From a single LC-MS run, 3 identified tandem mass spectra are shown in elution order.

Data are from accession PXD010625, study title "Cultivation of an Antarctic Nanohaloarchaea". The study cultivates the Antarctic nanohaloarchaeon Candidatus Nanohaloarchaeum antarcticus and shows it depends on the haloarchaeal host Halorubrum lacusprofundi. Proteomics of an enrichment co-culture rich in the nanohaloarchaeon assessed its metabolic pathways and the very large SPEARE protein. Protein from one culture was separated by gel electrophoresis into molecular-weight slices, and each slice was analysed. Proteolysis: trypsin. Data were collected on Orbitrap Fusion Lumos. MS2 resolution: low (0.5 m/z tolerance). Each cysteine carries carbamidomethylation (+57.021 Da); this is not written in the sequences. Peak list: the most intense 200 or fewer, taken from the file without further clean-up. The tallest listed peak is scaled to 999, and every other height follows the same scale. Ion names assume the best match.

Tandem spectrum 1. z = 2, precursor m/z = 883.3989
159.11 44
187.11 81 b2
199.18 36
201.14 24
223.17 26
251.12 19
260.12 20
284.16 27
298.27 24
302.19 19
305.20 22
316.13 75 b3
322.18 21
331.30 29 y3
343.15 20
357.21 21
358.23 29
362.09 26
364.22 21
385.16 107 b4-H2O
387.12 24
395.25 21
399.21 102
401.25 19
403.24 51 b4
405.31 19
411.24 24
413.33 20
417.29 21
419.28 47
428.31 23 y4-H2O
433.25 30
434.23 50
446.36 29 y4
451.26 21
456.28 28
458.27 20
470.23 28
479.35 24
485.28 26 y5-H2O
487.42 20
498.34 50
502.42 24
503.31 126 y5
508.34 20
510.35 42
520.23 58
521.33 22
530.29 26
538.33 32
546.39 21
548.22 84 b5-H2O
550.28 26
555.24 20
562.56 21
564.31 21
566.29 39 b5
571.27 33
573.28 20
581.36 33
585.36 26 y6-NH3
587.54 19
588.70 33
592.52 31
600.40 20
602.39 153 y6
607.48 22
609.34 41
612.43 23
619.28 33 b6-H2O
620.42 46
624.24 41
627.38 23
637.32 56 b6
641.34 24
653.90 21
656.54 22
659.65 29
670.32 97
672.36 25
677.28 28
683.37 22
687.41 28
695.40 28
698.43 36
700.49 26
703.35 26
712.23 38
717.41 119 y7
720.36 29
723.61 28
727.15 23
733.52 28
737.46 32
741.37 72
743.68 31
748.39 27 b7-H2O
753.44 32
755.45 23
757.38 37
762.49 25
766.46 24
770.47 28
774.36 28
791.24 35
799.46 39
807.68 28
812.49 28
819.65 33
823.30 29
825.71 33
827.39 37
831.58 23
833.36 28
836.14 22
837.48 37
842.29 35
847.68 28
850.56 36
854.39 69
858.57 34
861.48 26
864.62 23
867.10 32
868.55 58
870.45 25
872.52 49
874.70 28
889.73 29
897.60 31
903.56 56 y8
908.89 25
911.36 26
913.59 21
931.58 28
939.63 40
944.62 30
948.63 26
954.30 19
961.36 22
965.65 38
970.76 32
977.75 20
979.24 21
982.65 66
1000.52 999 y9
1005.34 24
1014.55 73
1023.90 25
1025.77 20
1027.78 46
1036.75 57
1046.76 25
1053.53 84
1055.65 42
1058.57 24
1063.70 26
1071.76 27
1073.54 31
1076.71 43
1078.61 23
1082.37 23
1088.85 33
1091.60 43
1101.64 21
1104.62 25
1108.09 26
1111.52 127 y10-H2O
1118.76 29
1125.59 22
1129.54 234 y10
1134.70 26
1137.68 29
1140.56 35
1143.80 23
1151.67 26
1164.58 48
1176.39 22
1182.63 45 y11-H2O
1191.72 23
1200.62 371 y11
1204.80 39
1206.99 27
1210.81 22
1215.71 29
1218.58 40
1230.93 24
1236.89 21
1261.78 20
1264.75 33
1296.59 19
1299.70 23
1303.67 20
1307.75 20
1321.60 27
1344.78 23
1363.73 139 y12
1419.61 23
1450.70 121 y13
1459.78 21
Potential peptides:
1. DAESYAEPWDVGDALK - 99%
Order taken from the database: D1-A2, A14-K16

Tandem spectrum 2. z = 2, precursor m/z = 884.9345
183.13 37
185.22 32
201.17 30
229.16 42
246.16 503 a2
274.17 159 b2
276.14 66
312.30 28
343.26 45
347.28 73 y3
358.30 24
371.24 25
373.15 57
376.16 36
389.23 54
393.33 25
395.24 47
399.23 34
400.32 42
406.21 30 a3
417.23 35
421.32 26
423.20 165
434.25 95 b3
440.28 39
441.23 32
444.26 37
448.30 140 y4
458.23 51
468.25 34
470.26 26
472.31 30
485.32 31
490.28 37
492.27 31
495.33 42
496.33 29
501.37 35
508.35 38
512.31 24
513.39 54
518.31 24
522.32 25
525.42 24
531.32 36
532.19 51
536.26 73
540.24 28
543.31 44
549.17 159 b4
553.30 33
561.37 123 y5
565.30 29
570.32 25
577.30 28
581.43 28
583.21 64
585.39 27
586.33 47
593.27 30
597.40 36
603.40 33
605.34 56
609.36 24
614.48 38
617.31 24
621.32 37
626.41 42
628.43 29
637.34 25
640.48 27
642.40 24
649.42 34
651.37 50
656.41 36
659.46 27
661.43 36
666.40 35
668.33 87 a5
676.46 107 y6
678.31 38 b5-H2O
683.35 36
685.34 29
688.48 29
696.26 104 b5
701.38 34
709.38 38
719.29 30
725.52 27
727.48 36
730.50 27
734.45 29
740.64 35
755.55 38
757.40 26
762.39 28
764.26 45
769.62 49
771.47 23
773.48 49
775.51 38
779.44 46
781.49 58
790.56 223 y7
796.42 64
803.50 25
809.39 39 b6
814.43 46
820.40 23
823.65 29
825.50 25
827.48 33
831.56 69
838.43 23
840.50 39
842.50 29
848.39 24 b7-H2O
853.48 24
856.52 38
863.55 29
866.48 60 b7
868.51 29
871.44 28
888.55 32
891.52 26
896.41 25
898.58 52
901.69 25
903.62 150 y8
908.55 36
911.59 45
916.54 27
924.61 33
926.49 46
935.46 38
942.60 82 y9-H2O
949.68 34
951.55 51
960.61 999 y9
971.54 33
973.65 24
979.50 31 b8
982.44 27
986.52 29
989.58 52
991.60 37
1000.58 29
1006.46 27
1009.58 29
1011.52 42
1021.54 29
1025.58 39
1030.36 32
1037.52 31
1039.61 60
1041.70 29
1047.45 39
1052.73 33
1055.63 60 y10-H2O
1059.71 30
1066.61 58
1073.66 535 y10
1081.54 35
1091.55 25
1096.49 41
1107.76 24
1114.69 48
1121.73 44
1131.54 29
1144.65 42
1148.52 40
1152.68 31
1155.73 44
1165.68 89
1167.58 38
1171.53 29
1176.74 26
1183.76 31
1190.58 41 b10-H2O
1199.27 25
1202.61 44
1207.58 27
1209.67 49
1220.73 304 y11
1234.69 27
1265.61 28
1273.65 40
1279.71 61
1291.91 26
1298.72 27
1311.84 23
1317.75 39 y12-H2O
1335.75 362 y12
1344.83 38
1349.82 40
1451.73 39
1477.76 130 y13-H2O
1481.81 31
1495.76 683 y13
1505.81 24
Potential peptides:
1. CICDFLGLNDLTSLK - 99%
Order taken from the database: C1-I2, S13-K15

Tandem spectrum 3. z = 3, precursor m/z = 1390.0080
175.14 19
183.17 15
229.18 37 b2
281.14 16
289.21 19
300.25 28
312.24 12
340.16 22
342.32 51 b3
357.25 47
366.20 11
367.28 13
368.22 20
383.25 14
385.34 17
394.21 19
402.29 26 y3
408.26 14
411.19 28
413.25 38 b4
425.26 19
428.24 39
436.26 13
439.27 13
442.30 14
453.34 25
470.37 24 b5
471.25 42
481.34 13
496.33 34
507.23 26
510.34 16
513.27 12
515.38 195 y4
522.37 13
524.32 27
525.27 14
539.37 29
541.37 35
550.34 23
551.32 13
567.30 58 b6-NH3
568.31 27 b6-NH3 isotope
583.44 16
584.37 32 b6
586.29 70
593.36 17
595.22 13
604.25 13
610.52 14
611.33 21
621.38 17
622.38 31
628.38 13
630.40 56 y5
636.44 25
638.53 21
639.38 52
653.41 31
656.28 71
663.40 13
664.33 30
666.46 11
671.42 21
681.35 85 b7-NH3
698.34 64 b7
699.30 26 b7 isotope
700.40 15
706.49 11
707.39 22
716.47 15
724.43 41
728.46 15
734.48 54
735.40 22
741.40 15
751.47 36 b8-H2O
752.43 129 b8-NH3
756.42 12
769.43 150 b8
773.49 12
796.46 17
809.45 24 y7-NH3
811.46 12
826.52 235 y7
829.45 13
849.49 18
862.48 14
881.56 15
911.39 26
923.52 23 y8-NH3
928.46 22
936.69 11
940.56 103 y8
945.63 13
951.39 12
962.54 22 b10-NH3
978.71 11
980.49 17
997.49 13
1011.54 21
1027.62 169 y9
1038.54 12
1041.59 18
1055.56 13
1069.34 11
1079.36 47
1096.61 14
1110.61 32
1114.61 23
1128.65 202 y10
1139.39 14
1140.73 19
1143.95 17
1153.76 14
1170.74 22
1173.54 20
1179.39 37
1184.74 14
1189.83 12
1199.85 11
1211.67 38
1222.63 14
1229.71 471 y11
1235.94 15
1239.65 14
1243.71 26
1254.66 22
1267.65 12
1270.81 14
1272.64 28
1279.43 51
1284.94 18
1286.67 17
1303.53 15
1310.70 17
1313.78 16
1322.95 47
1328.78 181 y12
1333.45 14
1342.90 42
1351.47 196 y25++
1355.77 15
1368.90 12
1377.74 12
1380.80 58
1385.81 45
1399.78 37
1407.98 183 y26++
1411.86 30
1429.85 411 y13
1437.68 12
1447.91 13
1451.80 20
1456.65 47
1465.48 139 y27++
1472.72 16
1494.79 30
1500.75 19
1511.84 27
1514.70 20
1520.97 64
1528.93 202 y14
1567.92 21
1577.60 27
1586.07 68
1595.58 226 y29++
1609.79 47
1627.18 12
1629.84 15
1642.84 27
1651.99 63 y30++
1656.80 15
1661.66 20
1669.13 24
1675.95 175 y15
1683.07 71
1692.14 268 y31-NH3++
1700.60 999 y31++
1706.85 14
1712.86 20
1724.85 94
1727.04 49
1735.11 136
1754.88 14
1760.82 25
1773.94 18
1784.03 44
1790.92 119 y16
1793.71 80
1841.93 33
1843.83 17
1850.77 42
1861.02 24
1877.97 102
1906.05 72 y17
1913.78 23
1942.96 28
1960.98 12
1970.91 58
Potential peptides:
1. IDLAGNNAPIMEDIGSSLAEHNDDFVTVTTSNPVDLLNR - 99%
Order taken from the database: I1-D2, M11-E12, G15-N22, P33-V34, L37-R39